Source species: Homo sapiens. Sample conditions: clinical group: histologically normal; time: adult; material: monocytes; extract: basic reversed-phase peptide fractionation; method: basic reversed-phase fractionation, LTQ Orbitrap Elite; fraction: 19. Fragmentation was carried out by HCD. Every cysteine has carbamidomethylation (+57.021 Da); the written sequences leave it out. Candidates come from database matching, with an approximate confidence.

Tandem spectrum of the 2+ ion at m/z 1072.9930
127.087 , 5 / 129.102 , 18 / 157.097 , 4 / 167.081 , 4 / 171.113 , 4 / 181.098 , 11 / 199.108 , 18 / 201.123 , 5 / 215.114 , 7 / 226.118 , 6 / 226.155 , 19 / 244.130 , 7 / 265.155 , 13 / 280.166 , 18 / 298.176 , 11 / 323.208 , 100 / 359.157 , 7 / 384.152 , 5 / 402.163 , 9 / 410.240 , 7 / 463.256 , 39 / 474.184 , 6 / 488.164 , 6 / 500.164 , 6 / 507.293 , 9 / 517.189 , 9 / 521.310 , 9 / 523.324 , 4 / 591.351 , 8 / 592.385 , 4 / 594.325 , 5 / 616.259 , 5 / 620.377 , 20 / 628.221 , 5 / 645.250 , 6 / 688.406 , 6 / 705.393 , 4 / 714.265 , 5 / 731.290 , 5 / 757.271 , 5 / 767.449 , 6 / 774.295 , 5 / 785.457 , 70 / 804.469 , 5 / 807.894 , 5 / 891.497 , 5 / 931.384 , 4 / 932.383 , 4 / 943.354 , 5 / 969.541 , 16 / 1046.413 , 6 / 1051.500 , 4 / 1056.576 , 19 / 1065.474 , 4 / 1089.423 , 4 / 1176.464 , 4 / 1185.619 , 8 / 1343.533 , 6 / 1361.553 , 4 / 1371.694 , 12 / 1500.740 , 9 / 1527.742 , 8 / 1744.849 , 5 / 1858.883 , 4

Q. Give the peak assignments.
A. 265.155 y2 | 463.256 y4 | 591.351 y5 | 688.406 y6 | 785.457 y7 | 969.541 y9 | 1056.576 y10 | 1185.619 y11 | 1371.694 y12 | 1500.740 y13 | 402.163 b3 | 517.189 b4 | 645.250 b5 | 774.295 b6 | 1089.423 b8 | 767.449 y7-H2O | 384.152 b3-H2O | 500.164 b4-NH3 | 628.221 b5-NH3 | 757.271 b6-NH3 | 943.354 b7-NH3 | 171.113 internal PT-CO | 181.098 internal PT-H2O | 199.108 internal PT | 201.123 internal TV | 226.155 internal PK | 244.130 internal KD | 280.166 internal PTV-H2O | 298.176 internal PTV | 323.208 internal PPK | 359.157 internal KDD | 410.240 internal SPPK | 488.164 internal DDQE | 507.293 internal PSPPK | 521.310 internal PPKPT | 523.324 internal PKPTV | 620.377 internal PPKPTV

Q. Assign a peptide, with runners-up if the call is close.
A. [+43.0058]-DKDDQEWESPSPPKPTVF
Posterior probability: 0.99